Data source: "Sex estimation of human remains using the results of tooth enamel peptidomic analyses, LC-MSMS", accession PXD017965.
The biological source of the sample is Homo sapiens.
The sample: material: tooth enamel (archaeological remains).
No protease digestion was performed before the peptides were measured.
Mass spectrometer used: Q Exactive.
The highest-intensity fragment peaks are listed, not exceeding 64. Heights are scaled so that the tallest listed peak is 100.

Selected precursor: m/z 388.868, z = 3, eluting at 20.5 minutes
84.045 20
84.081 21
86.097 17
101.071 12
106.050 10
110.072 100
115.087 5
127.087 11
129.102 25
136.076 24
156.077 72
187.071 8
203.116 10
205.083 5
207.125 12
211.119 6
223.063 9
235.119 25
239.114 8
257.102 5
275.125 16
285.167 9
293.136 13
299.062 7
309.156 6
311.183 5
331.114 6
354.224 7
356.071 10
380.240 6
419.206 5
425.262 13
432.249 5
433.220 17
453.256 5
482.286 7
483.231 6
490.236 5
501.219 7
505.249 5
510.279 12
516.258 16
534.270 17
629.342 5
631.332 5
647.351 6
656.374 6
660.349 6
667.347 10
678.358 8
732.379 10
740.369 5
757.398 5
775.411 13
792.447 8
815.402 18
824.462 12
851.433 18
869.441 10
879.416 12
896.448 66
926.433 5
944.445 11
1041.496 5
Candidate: PPTHTLQPHH (prob. 99%)
Elemental formula: C52H77N17O14
Species: Homo sapiens
Measured neutral mass: 1163.582 Da
Peak assignments:
110.072 immonium H
156.077 y1
84.045 immonium Q-NH3
851.433 y7-H2O
433.220 b4
534.270 b5
86.097 immonium L/I
516.258 b5-H2O
275.125 y2-H2O
775.411 b7
293.136 y2
101.071 immonium Q
732.379 y6
869.441 y7
678.358 PTHTLQ internal
501.219 y4-NH3
647.351 b6
757.398 b7-H2O
631.332 y5
629.342 b6-H2O